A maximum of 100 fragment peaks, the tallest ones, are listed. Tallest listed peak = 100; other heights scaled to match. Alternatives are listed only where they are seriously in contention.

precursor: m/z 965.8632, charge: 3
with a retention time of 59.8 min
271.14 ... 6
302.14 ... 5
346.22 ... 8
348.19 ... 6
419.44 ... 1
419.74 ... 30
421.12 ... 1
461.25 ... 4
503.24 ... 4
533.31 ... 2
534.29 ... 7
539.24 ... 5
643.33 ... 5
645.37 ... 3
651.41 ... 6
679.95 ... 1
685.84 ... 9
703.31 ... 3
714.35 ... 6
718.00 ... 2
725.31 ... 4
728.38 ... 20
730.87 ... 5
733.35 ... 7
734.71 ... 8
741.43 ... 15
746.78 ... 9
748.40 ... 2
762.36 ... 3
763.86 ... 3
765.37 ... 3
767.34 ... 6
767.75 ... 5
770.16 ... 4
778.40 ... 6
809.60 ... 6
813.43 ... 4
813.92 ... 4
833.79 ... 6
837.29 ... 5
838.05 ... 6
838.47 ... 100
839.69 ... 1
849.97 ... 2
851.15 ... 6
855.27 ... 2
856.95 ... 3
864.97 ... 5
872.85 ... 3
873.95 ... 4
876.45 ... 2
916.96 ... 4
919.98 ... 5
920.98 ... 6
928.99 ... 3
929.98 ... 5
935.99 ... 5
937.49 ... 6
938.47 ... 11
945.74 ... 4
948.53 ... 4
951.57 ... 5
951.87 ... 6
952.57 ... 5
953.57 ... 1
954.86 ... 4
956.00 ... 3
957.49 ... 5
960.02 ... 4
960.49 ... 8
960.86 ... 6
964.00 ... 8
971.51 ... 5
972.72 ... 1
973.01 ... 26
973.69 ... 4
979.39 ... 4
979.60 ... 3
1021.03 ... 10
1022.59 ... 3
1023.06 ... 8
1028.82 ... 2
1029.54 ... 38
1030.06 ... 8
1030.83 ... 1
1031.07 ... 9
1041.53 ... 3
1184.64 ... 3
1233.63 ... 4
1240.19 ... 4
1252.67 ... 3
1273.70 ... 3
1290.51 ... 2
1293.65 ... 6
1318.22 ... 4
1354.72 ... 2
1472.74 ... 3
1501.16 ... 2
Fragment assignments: no ion series assigned
Sequence: none found

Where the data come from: Digested with trypsin. Instrument = maXis.